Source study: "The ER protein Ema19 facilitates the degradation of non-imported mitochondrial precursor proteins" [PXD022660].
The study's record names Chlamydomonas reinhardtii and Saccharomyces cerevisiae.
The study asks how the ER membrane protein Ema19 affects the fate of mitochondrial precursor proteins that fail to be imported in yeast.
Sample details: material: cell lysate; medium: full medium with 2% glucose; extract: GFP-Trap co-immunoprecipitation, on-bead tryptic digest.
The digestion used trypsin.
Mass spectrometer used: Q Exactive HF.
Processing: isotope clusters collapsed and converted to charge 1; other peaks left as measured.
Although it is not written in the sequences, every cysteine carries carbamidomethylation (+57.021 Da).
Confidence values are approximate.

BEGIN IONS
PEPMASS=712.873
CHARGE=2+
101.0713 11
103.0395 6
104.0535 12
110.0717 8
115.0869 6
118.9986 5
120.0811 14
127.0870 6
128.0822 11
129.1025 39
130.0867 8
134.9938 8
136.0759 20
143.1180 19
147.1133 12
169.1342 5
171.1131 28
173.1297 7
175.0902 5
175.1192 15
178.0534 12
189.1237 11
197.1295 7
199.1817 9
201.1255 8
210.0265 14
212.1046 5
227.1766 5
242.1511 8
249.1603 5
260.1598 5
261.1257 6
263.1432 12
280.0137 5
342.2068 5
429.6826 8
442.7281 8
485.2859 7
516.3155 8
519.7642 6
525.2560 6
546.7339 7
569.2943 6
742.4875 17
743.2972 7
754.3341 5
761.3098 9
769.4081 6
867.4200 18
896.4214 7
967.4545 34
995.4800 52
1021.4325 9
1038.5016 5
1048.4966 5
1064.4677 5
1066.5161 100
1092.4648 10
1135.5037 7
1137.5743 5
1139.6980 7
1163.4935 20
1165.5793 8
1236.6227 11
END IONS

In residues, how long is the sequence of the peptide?
14 residues.

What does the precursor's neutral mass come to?
1423.731 Da, from (m/z − 1.00728) × 2.

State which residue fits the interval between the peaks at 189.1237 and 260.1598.
Observed difference: 71.0361. Matching residue: alanine (A). Residue mass: 71.0371.

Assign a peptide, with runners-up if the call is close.
* VSISHDDLQAVAVA [0.99]

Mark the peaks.
  101.0713 Q immonium
  110.0717 H immonium
  171.1131 y2-H2O
  189.1237 y2
  242.1511 y3-H2O
  260.1598 y3
  519.7642 y10 2+
  754.3341 b7
  769.4081 y8-NH3
  867.4200 b8
  995.4800 b9
  1048.4966 b10-H2O
  1066.5161 b10
  1165.5793 b11
  1236.6227 b12

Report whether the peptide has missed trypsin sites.
The peptide contains none.

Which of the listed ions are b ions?
b7, b8, b9, b10, b11 and b12.

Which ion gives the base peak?
The peak at m/z 1066.5161 is b10: the first 10 residues (VSISHDDLQA), charge 1+.